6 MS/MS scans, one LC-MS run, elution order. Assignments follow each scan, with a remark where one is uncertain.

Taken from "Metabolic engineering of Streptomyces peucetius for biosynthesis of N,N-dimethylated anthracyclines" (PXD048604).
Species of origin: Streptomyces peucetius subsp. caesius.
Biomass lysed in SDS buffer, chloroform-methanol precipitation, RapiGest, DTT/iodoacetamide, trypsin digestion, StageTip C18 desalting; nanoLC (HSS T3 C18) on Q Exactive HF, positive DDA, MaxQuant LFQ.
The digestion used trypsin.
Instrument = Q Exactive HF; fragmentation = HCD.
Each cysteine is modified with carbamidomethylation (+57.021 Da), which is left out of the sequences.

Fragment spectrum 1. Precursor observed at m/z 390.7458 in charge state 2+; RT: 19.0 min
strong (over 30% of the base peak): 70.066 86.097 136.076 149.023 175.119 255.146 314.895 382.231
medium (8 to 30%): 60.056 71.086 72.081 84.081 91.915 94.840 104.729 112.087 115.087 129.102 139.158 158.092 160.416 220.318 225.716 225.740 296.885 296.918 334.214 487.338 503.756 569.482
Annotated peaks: none made
Suggested sequence: unknown

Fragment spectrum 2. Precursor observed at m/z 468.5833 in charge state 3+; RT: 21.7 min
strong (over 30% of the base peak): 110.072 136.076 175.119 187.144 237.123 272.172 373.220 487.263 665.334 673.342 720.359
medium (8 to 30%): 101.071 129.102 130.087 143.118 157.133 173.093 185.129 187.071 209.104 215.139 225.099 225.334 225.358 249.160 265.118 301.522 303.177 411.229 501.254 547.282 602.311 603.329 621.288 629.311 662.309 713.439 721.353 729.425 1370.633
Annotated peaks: none made
Suggested sequence: no confident match

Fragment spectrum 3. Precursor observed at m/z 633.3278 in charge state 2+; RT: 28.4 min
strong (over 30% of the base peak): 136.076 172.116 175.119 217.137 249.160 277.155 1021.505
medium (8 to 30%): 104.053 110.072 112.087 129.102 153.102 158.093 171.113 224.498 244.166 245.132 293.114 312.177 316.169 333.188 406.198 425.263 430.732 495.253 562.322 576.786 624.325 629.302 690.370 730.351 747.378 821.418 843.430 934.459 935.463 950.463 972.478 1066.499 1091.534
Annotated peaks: 175.119 (y1) | 747.378 (y6) | 430.732 (y7++) | 495.253 (y8++) | 576.786 (y9++) | 277.155 (b2) | 406.198 (b3) | 1091.534 (b9) | 158.093 (y1-NH3) | 629.302 (y5-NH3) | 730.351 (y6-NH3) | 843.430 (y7-NH3) | 972.478 (y8-NH3) | 249.160 (a2) | 624.325 (parent-H2O++) | 293.114 (int YE) | 112.087 (Imm-R-NH3) | 136.076 (Imm-Y)
Suggested sequence: LYEITAERDR (prob. 0.90)
Error: -0.1 ppm | Backbone bonds with an ion: 5 of 9

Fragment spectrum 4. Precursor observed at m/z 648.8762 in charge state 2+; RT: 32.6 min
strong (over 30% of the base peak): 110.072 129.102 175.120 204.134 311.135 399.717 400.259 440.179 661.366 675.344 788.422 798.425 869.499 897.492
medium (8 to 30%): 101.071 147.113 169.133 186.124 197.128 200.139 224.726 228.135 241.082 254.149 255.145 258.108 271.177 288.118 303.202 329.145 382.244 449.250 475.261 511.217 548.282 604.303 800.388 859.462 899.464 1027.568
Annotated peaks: none made
Suggested sequence: no peptide assigned

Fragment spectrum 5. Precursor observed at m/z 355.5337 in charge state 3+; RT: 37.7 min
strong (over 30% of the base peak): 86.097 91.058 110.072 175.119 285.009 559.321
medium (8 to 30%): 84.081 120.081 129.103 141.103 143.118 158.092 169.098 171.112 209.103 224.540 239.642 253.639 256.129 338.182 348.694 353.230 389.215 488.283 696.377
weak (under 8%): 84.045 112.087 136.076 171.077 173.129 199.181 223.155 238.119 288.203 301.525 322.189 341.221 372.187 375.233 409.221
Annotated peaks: 175.119 (y1) | 322.189 (y2) | 409.221 (y3) | 253.639 (y4++) | 559.321 (b4) | 158.092 (y1-NH3) | 112.087 (Imm-R-NH3) | 120.081 (Imm-F)
Suggested sequence: RRVM[+15.9949]PSFR (prob. 0.35)

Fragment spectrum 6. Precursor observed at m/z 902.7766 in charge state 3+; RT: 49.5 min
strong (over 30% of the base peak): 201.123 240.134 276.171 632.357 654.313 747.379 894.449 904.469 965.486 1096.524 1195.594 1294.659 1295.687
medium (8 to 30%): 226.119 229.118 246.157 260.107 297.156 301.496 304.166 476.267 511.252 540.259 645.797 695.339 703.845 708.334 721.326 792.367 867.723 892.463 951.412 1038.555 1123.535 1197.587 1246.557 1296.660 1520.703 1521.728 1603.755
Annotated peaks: none made
Suggested sequence: no peptide assigned